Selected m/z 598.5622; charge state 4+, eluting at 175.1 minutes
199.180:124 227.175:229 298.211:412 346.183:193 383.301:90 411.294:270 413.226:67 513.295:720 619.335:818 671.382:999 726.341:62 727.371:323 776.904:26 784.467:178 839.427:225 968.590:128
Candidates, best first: {"KFEFSSLVTDPDIRVPVDGNR": "90%"}
Modifications: none
Monoisotopic mass: 2390.2230 Da
Bond coverage: 6 of 20
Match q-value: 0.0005
Organism: Pseudomonas putida
What each peak is:
ion	m/z
y11++	619.34
y9++	513.30
y13++	727.37
b7	839.43
y3	346.18
y11+++	413.23
b6	726.34
y14++	776.90
Looks chimeric with: LLALLPASGLAR, charge 2, m/z 597.88; its peaks: b2 227.18, b3 298.21, b4 411.29, y7 671.38, y8 784.47, y10 968.59

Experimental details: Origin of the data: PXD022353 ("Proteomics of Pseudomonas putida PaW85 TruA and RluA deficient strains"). Organism of origin: Pseudomonas putida KT2440. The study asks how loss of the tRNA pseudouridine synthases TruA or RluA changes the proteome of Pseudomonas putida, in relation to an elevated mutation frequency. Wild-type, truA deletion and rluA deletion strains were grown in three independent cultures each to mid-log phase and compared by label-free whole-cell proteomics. Recorded for this sample: strain: PaW85 (KT2440 isogenic); material: whole cells; genotype: wild type; medium: M9 glucose + casamino acids; time: mid-log phase. Enzyme used for proteolysis: trypsin. Mass spectrometer: LTQ Orbitrap XL.